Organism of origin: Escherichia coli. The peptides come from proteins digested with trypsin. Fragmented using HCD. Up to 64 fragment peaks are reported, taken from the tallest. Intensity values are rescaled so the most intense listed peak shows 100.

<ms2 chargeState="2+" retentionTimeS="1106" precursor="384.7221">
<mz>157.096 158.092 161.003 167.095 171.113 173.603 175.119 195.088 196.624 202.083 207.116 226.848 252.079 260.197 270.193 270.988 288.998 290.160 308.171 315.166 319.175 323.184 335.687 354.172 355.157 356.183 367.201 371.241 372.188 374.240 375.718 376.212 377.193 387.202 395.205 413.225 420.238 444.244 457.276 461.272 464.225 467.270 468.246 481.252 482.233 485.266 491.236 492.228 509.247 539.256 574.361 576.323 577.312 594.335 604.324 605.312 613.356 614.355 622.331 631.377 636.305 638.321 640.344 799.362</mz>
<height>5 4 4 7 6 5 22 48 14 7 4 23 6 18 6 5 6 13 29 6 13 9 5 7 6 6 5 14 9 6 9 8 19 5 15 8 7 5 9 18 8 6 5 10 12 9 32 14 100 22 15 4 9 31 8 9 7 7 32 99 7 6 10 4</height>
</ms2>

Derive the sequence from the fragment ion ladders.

A neutral mass of 767.430 Da follows from the precursor at m/z 384.7221 with charge 2+.

Reading the y ions from the C-terminus, with water plus a proton (19.018) as the start:
y2 260.197: +241.179 = a mass that would fit K + L/I
y3 374.240: +114.043 = N
y4 461.272: +87.032 = S
y5 574.361: +113.089 = L/I
y6 631.377: +57.016 = G
Interval from the last y ion to the full peptide (MH+): 137.06 = H

Reading the b ions from the N-terminus, with a proton (1.007) as the start:
b2 195.088: +194.081 = a mass that would fit G + H
b3 308.171: +113.083 = L/I
b4 395.205: +87.034 = S
b5 509.247: +114.042 = N
b6 622.331: +113.084 = L/I
Last b ion to whole peptide (MH+, less water): 128.10 = K

Peptide matched to the spectrum: HGISNLK, computed mass 767.429 Da. The masses do not tell L from I, so that choice is not read from the ladders.

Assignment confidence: firm
Annotation:
167.10  a2
171.11  internal GI
195.09  b2
202.08  internal SN
260.20  y2
290.16  b3-H2O
308.17  b3
315.17  internal ISN
372.19  internal GISN
374.24  y3
375.72  p-H2O(2+)
376.21  p-NH3(2+)
377.19  b4-H2O
395.21  b4
444.24  y4-NH3
461.27  y4
481.25  a5
491.24  b5-H2O
509.25  b5
574.36  y5
594.34  a6
604.32  b6-H2O
614.36  y6-NH3
622.33  b6
631.38  y6